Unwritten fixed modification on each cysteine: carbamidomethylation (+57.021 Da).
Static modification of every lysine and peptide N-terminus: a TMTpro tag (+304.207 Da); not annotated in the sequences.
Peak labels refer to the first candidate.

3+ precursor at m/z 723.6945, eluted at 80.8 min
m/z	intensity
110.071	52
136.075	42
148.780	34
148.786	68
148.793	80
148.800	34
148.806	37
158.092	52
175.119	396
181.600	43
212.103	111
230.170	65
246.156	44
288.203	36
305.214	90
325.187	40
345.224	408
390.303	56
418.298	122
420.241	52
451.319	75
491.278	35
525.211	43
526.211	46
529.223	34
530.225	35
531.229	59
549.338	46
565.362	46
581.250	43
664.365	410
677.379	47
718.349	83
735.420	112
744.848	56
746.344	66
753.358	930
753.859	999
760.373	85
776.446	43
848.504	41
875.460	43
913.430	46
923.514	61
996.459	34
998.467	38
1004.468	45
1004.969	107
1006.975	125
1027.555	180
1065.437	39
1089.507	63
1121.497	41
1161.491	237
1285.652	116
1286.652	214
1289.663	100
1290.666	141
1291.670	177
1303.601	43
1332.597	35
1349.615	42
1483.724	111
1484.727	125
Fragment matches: 110.071: imm. H; 136.075: imm. Y; 158.092: y1-NH3+; 175.119: y1+; 246.156: y2+; 305.214: cleaved tag; 325.187: internal PNI; 345.224: y3+; 390.303: a1+; 418.298: b1+; 549.338: b2+; 664.365: b3+; 744.848: y13-NH3++; 753.358: y13++; 753.859: y13++ isotope; 760.373: y6+; 875.460: b5+; 1065.437: y9-NH3+
Assignment: IMDPNIVGNEHYDVAR + a sodium ion in place of a proton (+21.982 Da) (site open) 90%
Species: Mus musculus

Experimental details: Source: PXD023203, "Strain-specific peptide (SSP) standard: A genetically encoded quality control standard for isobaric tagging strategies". Taxon: Mus musculus. Conditions of this sample: material: liver; mixed channels: liver from 8 mouse strains (129S1/SvImJ, A/J, C57BL/6J, CAST/EiJ, NOD/ShiLtJ, NZO/HlLtJ, PWK/PhJ, WSB/EiJ). Enzyme: trypsin. For these measurements the instrument was Orbitrap Eclipse and fragmentation was done by HCD.